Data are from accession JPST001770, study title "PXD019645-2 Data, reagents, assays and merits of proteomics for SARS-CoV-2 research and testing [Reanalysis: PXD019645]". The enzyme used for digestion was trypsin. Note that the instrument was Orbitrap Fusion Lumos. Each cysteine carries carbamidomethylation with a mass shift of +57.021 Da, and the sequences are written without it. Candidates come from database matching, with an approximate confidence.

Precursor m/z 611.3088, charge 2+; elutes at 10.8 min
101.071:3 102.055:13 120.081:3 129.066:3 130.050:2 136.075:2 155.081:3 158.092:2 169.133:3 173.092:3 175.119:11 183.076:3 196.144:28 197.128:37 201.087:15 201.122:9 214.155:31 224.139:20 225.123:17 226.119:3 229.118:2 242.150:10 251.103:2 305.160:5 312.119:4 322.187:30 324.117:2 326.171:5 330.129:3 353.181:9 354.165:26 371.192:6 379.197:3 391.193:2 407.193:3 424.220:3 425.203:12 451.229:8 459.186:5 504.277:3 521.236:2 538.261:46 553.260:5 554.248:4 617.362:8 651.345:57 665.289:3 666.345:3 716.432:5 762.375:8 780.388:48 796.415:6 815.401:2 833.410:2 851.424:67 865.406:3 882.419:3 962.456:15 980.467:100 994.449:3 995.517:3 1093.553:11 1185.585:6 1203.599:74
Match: QLEAELSEFR
Conf.: 0.99
Molecular formula: C53H84N14O19
Matched intensity: 73%
Backbone bonds with an ion: 9 of 9
Neutral mass: 1220.603 Da
Ions assigned: 175.119 [y1], 322.187 [y2], 451.229 [y3], 538.261 [y4], 651.345 [y5], 780.388 [y6], 851.424 [y7], 980.467 [y8], 1093.553 [y9], 242.150 [b2], 371.192 [b3], 158.092 [y1-17], 305.160 [y2-17], 521.236 [y4-17], 762.375 [y6-18], 833.410 [y7-18], 962.456 [y8-18], 224.139 [b2-18], 225.123 [b2-17], 353.181 [b3-18], 354.165 [b3-17], 424.220 [b4-18], 425.203 [b4-17], 553.260 [b5-18], 554.248 [b5-17], 666.345 [b6-18], 882.419 [b8-18], 101.071 [a1], 214.155 [a2], 173.092 [internal EA-28], 183.076 [internal EA-18], 201.087 [internal EA], 201.122 [internal LS], 312.119 [internal EAE-18], 330.129 [internal EAE], 102.055 [imm E], 120.081 [imm F]